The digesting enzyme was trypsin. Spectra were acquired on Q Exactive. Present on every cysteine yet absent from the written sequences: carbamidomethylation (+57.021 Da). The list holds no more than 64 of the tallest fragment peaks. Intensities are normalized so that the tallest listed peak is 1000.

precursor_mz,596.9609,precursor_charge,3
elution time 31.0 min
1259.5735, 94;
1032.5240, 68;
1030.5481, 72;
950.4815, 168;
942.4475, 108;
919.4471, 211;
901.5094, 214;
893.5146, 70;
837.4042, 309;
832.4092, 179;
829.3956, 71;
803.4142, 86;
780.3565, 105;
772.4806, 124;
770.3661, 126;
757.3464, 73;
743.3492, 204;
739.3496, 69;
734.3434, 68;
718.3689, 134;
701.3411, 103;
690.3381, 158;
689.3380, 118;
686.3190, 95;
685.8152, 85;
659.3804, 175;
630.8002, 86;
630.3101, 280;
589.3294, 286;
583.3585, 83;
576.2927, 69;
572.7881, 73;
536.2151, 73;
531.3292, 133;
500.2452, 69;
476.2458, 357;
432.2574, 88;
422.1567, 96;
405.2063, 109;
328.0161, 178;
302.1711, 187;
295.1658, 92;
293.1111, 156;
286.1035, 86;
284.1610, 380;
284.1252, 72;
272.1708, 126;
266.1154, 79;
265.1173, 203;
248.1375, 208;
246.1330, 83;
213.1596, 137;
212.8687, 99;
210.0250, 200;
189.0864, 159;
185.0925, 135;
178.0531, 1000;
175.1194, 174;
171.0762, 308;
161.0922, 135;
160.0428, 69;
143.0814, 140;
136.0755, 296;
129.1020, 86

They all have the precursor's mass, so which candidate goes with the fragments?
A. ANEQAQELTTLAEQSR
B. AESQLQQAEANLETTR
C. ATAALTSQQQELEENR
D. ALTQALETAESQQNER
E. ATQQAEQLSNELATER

E: ATQQAEQLSNELATER.

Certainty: 99%
Fragment assignments:
175.1194  y(1)
284.1252  b(3)-NH3
295.1658  y(5) 2+
405.2063  y(3)
476.2458  y(4)
500.2452  b(5)
589.3294  y(5)
701.3411  y(6)-NH3
718.3689  y(6)
739.3496  b(7)-H2O
757.3464  b(7)
832.4092  y(7)
919.4471  y(8)
1032.5240  y(9)